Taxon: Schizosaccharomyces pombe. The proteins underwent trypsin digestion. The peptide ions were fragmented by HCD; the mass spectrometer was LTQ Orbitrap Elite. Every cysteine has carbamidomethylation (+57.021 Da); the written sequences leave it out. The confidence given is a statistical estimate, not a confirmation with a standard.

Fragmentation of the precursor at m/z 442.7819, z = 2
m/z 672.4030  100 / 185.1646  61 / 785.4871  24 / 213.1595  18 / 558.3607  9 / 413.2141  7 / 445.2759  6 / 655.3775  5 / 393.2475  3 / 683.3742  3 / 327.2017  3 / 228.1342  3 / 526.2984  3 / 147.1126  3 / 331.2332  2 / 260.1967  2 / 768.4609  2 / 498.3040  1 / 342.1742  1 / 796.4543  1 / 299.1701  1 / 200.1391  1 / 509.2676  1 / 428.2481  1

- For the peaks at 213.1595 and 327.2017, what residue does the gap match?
  The distance between the peaks is 114.0422, which fits the residue mass of asparagine (N), 114.0429.

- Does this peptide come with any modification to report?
  None.

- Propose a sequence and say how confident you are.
  VINLNALK
Match confidence: firm, 99%
Not ruled out: none found

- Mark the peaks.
  147.1126: y_1
185.1646: a_2
200.1391: internal-IN-CO
213.1595: b_2
228.1342: internal-IN
260.1967: y_2
299.1701: internal-LNA
327.2017: b_3
331.2332: y_3
342.1742: internal-NLN
393.2475: y_7 2+
413.2141: internal-NLNA
428.2481: y_4-NH3
445.2759: y_4
558.3607: y_5
655.3775: y_6-NH3
672.4030: y_6
768.4609: y_7-NH3
785.4871: y_7

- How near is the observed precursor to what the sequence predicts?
  The error is +0.2 ppm relative to the theoretical m/z of 442.7818.

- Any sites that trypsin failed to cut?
  No missed cleavages.